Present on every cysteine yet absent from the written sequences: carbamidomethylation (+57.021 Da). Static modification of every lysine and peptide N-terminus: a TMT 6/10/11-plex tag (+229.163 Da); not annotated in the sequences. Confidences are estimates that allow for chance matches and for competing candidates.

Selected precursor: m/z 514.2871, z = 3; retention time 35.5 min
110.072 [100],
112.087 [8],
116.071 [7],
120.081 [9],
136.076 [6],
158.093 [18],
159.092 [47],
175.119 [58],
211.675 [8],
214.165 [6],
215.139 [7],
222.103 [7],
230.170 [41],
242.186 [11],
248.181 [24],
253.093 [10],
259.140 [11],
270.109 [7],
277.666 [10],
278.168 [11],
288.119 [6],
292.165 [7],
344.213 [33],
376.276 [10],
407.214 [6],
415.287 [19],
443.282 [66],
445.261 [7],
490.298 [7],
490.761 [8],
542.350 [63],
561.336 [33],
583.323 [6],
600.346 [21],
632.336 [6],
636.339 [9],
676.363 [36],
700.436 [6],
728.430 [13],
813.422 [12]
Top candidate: NVVWHDATITR
Match confidence: 0.99
PTMs: only the fixed ones | Formula: C66[13C]4H110N19[15N]O19 | Precursor error: +2.2 ppm | Explained intensity: 79% | Bond coverage: 8 of 10 | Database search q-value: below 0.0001 | Protein match: Adenylyl-sulfate kinase (cysC, Q31PQ0) | Protein positions: 9-19 | Species: Synechococcus elongatus | Neutral mass: 1539.839 Da
Fragment annotation:
110.072	H immonium
112.087	R-NH3 immonium
158.093	y1-NH3
159.092	W immonium
175.119	y1
215.139	int TI
230.170	intact tag
253.093	int HD
259.140	y2-NH3
270.109	int DAT-H2O
288.119	int DAT
344.213	b1
407.214	y7(2+)
415.287	a2
443.282	b2
490.298	y4
490.761	b6(2+)
542.350	b3
561.336	y5
676.363	y6
700.436	a4
728.430	b4
813.422	y7

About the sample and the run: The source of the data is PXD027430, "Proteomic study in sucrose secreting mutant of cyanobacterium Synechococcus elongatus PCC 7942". The sample was taken from Synechococcus elongatus PCC 7942 = FACHB-805. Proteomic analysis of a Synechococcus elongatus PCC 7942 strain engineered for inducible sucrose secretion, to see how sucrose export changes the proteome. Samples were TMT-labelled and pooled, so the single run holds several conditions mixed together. Protein pellets digested with trypsin in ammonium bicarbonate/trifluoroethanol after TCEP/iodoacetamide; C18 StageTip cleanup; TMT labelling, pooled, SepPak cleanup; nanoLC C18 125 min gradient; Q Exactive HF-X, top-10 HCD. Enzyme used for proteolysis: trypsin.